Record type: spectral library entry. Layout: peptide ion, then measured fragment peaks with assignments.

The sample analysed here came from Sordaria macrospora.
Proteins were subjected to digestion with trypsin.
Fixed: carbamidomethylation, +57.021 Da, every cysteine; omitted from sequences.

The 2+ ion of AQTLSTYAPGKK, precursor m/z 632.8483
(851.461) 100 y8
(429.281) 98 y4
(1065.591) 88 y10
(200.103) 80 b2
(964.547) 49 y9
(183.076) 39 b2-NH3
(301.150) 37 b3
(764.428) 32 y7
(283.175) 32 int(PGK)
(283.139) 29 b3-H2O
(89.071) 27
(500.319) 25 y5
(663.385) 21 y6
(129.102) 20 y1-H2O
(187.143) 15 int(TL-CO)
(1246.659) 12
(524.296) 11 y10-H2O 2+
(396.224) 11 b4-H2O
(147.113) 9 y1
(284.123) 8 b3-NH3
(166.050) 7
(215.139) 7 int(TL)
(368.229) 7
(351.202) 7
(588.319) 7 y11-H2O 2+
(197.395) 6
(1047.582) 5 y10-H2O
(482.307) 5
(186.123) 5 int(GK)
(266.112) 5
(354.210) 4 int(APGK)
(533.299) 4 y10 2+
(615.328) 4
(798.419) 4
(257.124) 3
(301.185) 3
(172.108) 3 a2
(155.081) 3 int(PG)
(833.447) 3 y8-H2O
(130.086) 3 y1-NH3
(619.309) 3
(411.271) 3 y4-H2O
(301.793) 3
(275.208) 3 y2
(637.323) 2
(212.102) 2 int(QT-H2O)
(334.138) 2
(801.362) 2
(597.314) 2
(302.170) 2 int(TLS)
(353.181) 2
(1087.566) 2
(230.113) 2 int(QT)
(126.431) 2
(101.071) 2 immonium Q
(280.164) 2
(379.197) 2
(126.468) 2
(686.286) 2
(255.144) 2
(213.088) 2
(126.448) 1
(126.457) 1
(414.235) 1 b4
(429.216) 1
(178.089) 1
(135.375) 1
(143.669) 1
Confidence in the match: 99%

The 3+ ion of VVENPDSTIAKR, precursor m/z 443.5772
(171.149) 100 a2
(887.497) 84 y8
(675.414) 48 y6
(1001.542) 31 y9
(1112.567) 30 y10-H2O
(199.144) 29 b2
(790.442) 28 y7
(226.082) 23 int(EN-H2O)
(374.250) 20 y3
(869.477) 19 y8-H2O
(213.087) 17 int(PD)
(487.337) 17 y4
(175.119) 16 y1
(588.382) 15 y5
(244.093) 12 int(EN)
(229.118) 12 int(VE)
(565.793) 10 y10 2+
(199.071) 9
(102.054) 8 immonium E
(201.123) 8 int(VE-CO)
(338.211) 8 y6 2+
(300.119) 6 int(PDS)
(492.759) 5 y9-NH3 2+
(185.092) 5 int(PD-CO)
(343.162) 5 int(VEN)
(196.544) 5
(181.061) 5
(772.425) 4 y7-H2O
(227.065) 4
(395.724) 4 y7 2+
(303.213) 4 y2
(615.328) 4 y11 2+
(216.097) 4 int(EN-CO)
(129.102) 4
(438.161) 4
(209.055) 4
(571.274) 3
(157.061) 3
(282.109) 3 int(PDS-H2O)
(383.155) 3
(548.275) 2
(426.238) 2
(657.401) 2 y6-H2O
(463.237) 2
(1012.499) 2
(484.246) 2
(198.087) 2
(754.403) 2
(212.103) 1 int(NP)
(187.143) 1
(800.427) 1
(195.076) 1
(870.460) 1 y8-NH3
(126.475) 1
(984.527) 1
(658.387) 1 y6-NH3
(166.050) 1
(1272.401) 1
(421.134) 1
(301.838) 1
(401.168) 1 int(PDST)
(483.749) 1
Confidence in the match: 99%